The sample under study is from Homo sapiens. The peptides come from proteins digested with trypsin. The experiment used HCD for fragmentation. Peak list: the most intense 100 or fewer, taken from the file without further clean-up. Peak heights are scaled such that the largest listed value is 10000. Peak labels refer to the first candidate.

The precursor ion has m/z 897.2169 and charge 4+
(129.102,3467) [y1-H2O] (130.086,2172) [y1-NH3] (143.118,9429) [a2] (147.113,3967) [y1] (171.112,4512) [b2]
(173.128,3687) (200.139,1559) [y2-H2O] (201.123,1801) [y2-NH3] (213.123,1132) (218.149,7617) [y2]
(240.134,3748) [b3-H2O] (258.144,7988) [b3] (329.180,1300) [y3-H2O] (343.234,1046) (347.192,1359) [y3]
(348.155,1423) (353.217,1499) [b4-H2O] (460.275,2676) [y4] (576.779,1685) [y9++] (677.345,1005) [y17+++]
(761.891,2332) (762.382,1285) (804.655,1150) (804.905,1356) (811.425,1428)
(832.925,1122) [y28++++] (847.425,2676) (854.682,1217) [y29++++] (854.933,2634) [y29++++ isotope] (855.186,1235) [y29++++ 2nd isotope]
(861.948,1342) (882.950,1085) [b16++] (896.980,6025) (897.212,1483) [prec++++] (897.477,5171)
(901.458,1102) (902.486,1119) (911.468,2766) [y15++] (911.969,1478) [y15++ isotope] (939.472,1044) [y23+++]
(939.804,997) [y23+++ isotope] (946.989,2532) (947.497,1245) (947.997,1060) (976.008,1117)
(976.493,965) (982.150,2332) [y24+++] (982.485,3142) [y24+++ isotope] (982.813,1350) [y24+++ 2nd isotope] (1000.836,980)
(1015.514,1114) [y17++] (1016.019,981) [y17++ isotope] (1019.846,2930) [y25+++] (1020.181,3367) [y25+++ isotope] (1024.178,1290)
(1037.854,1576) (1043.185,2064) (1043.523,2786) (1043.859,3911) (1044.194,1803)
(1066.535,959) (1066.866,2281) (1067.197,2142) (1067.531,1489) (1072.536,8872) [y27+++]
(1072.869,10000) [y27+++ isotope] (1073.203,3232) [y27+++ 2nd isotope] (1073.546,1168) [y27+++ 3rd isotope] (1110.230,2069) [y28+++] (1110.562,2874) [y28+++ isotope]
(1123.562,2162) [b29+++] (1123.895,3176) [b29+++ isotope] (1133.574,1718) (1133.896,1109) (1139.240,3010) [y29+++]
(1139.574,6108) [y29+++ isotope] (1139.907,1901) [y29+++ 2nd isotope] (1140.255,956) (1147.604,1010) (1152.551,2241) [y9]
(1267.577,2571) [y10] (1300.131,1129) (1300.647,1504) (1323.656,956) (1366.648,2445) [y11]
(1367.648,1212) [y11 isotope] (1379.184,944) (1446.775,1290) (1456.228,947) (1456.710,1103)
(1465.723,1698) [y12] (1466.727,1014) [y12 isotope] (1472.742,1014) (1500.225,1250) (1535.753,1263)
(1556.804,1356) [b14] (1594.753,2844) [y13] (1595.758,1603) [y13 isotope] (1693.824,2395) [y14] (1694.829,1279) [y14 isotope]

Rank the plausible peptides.
  GLSLSALQDLC[+57.0215]RELHAKVEVVDEERYDIEAK (99%)